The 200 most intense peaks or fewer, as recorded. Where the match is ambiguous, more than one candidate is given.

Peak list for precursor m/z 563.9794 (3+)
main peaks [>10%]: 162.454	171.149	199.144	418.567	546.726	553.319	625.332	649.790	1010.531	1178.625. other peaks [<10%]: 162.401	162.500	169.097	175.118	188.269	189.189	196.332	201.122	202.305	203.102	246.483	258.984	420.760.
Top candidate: VVEIAPATQLDQHLR (strong)
Modifications: none | Formula: C74H124N22O23 | Precursor mass error: -2.7 ppm | Bond coverage: 6 of 14 | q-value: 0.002 | Order not shown by the fragments: E3-I4, P6-A7, T8-D11, Q12-L14
Interpreted peaks: internal-AP (169.097), a2+ (171.149), y1+ (175.118), b2+ (199.144), y4+ (553.319), y11++ (625.332), y8+ (1010.531), y10+ (1178.625)

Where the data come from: The sample material stems from Carassius carassius. Sample conditions: material: brain; extract: phosphopeptides (TiO2 enrichment). Proteolysis: trypsin. MS instrument: Q Exactive.